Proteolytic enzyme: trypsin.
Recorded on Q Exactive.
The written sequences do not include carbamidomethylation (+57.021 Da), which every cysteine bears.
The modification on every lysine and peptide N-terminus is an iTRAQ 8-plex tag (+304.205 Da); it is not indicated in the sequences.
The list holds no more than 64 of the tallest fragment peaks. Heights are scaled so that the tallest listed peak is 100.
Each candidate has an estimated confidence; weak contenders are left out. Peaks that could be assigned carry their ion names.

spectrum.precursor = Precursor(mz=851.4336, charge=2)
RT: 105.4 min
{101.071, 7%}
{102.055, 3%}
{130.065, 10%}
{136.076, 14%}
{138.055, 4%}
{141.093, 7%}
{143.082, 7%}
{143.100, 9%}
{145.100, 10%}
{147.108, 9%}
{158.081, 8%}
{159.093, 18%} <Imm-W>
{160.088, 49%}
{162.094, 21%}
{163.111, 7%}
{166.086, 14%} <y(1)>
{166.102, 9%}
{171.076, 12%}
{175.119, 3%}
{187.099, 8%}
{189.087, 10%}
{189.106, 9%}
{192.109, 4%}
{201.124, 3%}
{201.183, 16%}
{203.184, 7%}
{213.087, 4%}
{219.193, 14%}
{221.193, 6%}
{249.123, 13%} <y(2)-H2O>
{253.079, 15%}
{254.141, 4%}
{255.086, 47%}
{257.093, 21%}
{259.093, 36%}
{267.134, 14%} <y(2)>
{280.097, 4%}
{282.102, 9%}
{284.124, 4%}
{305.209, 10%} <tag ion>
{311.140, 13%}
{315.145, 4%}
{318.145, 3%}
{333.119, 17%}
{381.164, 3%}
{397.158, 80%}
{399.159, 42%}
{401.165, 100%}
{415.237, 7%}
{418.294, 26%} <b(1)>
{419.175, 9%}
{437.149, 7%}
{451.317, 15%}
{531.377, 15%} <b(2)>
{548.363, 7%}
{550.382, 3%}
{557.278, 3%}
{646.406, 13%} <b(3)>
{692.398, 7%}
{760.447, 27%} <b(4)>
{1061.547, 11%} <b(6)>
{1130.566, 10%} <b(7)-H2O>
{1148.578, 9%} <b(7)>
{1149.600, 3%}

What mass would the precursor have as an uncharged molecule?
Computed: 1700.853 Da. Method: (m/z − 1.00728) × 2.

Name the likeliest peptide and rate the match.
LLDNWDSVTSTF
Probability: 0.99
Could also be: none close